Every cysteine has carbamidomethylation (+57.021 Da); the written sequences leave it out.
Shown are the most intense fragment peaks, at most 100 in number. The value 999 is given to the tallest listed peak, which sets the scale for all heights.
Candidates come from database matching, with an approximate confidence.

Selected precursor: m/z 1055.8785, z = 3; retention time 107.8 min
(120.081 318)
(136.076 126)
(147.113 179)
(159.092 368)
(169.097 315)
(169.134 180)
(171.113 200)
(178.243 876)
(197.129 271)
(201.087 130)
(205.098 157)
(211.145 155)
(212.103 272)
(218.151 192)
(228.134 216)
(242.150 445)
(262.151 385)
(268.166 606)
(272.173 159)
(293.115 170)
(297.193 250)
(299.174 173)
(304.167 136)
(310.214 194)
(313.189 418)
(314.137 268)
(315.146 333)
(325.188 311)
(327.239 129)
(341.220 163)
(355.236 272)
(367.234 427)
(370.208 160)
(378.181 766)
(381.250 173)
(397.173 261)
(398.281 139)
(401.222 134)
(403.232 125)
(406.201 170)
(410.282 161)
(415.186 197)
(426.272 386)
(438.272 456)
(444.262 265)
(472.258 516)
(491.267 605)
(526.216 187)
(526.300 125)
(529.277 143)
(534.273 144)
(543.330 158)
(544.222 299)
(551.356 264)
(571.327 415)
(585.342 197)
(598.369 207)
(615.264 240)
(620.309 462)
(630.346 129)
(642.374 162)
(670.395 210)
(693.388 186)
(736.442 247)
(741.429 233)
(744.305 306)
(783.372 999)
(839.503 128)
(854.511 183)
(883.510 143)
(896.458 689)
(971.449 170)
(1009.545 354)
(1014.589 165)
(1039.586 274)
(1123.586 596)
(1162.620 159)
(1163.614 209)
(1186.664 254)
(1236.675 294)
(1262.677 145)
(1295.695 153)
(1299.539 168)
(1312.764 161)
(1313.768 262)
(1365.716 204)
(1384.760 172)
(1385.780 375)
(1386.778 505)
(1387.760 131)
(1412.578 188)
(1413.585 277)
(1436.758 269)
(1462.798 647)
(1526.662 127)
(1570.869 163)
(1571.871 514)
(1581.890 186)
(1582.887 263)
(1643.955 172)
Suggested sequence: FGVPAVVAINAFPTDTEAELNLLYELCAK
How sure: 99%
PTMs: only the fixed ones
Calculated mass: 3164.6104 Da
Matched intensity: 46%
Bond coverage: 23 of 28
Precursor neutral mass: 3164.614 Da
Stretches of unproven order: F1-G2, N10-A11, P13-T14, D15-E17
Annotation: [(120.081, "Imm-F"), (136.076, "Imm-Y"), (147.113, "y1+"), (205.098, "b2+"), (218.151, "y2+"), (268.166, "int VPA"), (299.174, "int AIN"), (304.167, "b3+"), (314.137, "int PTD"), (325.188, "int GVPA"), (341.220, "int LNL"), (367.234, "int VPAV"), (370.208, "int AINA"), (378.181, "y3+"), (401.222, "b4+"), (406.201, "int LYE"), (415.186, "int PTDT"), (438.272, "int PAVVA"), (444.262, "a5+"), (472.258, "b5+"), (491.267, "y4+"), (543.330, "a6+"), (551.356, "int PAVVAI"), (571.327, "b6+"), (615.264, "int PTDTEA"), (620.309, "y5+"), (670.395, "b7+"), (741.429, "b8+"), (783.372, "y6+"), (854.511, "b9+"), (896.458, "y7+"), (1009.545, "y8+"), (1039.586, "b11+"), (1123.586, "y9+"), (1186.664, "b12+"), (1236.675, "y10+"), (1365.716, "y11+"), (1384.760, "b14+"), (1436.758, "y12+")]
Probable second peptide in the scan: IGAILAPVIVGQMIVVMGQAK (2+), giving b2+ 171.113, b3+ 242.150, b4+ 355.236, y4+ 403.232, y5+ 534.273

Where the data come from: Species: Moorella thermoacetica ATCC 39073. Sample conditions: strain: ATCC 39073. Proteins were cut into peptides with trypsin. Acquired on Orbitrap Fusion Lumos with HCD.